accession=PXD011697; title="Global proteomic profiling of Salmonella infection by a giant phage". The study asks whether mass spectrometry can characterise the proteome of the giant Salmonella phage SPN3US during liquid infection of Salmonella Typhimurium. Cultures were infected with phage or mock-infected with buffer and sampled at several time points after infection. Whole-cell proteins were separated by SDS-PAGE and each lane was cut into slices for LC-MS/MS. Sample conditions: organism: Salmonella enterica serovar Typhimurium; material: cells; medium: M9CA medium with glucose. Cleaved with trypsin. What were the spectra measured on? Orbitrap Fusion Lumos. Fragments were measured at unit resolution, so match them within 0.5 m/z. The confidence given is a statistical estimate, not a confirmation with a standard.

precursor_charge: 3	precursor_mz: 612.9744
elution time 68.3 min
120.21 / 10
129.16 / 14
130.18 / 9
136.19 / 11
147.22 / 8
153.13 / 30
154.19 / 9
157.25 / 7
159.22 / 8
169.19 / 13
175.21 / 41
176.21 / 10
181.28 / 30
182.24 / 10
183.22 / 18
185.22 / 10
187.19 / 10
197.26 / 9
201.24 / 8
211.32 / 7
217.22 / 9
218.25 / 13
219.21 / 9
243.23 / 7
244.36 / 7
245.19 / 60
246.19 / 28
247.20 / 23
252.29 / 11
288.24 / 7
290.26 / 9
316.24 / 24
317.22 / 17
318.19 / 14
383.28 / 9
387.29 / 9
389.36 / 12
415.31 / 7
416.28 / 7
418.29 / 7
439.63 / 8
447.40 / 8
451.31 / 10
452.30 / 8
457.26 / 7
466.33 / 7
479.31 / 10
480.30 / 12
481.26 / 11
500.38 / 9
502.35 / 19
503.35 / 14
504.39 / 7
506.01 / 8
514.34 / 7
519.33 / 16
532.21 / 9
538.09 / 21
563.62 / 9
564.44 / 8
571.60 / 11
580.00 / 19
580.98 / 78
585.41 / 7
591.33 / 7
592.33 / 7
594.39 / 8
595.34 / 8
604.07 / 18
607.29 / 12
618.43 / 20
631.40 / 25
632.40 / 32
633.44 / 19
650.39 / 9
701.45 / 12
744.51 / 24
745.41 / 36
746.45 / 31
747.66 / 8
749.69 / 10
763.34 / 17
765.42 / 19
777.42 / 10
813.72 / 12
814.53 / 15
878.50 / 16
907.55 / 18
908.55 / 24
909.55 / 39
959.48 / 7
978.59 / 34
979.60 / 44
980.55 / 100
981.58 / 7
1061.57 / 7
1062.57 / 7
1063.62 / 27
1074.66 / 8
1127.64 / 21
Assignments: y1 (147.22), b2 (187.19), y2 (218.25), y4 (418.29), b10++ or y9-H2O++ (480.30), y5 (519.33), y10++ (538.09), y11-H2O++ (585.41), y11++ (594.39), prec-H2O+++ (607.29), y6 (618.43), b7 (650.39), b8-H2O or b15++ (745.41), b8 (763.34), y7 (765.42), y8 (878.50), b10 (959.48), y10 (1074.66)
Call: ADSAM[+15.9949]SALPVLM[+15.9949]VTAEAK
Confidence: 99%
Molecular formula: C77H133N19O28S2; Precursor mass error: +0.3 ppm; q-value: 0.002; Precursor neutral mass: 1835.901 Da; Order not fixed by the main ion series: A1-D2, S3-A7, P9-V10, A15-E16